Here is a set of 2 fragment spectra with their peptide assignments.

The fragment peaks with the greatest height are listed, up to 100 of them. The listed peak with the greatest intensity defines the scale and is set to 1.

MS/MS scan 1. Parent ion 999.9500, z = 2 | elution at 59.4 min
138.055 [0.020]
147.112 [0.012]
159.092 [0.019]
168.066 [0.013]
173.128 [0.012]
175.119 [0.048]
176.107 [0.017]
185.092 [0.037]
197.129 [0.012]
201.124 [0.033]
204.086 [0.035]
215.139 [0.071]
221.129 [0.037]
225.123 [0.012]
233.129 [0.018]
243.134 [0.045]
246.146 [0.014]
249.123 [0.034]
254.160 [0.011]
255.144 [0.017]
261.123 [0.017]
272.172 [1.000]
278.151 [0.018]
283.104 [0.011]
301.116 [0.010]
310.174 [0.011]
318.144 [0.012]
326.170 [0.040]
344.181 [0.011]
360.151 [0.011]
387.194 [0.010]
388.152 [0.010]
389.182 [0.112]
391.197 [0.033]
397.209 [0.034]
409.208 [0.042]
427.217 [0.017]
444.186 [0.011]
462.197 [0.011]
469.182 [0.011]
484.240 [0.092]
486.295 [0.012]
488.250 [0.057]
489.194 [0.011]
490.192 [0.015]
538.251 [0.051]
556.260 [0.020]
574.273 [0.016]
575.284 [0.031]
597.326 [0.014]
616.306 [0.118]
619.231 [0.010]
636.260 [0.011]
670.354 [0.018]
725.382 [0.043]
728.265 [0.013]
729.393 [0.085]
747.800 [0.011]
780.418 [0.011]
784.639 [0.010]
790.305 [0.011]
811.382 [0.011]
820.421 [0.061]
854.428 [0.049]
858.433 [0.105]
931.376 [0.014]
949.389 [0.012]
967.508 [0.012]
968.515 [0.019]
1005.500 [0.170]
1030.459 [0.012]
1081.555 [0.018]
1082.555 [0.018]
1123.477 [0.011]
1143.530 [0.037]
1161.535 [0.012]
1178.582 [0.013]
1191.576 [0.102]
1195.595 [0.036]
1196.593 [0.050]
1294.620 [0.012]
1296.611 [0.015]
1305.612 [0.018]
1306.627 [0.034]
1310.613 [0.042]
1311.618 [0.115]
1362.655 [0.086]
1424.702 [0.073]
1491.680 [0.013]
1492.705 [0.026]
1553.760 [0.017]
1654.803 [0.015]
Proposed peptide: FTSGNEGNWFEIQTDPR at M+1 (good)
Annotation:
159.092,imm. W
175.119,y1
215.139,internal EI-28
221.129,a2
225.123,internal EI-18
243.134,internal EI
249.123,b2
254.160,y2-18
255.144,y2-17
272.172,y2
283.104,internal GNE-18
301.116,internal GNE
318.144,b3-18
360.151,internal TSGN
387.194,y3
488.250,y4
490.192,b5-17
616.306,y5
619.231,b6-17
636.260,b6
729.393,y6
790.305,b8-17
858.433,y7
1005.500,y8
1191.576,y9
1305.612,y10
1362.655,y11
1491.680,y12

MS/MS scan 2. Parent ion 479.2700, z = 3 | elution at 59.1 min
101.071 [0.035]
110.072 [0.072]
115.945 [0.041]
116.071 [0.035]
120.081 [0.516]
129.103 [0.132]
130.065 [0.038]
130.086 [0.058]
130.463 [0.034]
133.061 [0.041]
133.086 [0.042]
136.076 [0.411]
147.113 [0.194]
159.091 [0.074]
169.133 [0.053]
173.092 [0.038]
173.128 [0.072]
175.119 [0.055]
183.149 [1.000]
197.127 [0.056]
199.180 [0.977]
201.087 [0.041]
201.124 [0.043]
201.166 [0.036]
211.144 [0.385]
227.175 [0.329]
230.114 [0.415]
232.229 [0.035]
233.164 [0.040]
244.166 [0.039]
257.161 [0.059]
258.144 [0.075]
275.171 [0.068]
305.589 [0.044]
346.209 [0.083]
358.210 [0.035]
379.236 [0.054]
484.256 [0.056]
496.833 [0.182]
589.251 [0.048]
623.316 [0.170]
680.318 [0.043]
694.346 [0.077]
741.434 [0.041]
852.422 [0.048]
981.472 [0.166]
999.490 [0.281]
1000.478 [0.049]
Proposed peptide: IIPIFGTANYAQK (firm)
Annotation:
101.071,imm. Q
120.081,imm. F
129.103,y1-18
130.086,y1-17
136.076,imm. Y
147.113,y1
173.092,internal TA
183.149,internal IP-28
199.180,a2
211.144,internal IP
227.175,b2
230.114,internal GTA
257.161,y2-18
258.144,y2-17
275.171,y2
346.209,y3
358.210,internal PIF
623.316,y5
694.346,y6
852.422,y8
981.472,y9-18
999.490,y9

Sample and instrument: Origin (species): Homo sapiens. Recorded for this sample: material: serum antibodies; extract: desmoglein affinity-purified (bound) fraction; method: LC-MS/MS, Q Exactive Plus. Fragmentation was done with HCD.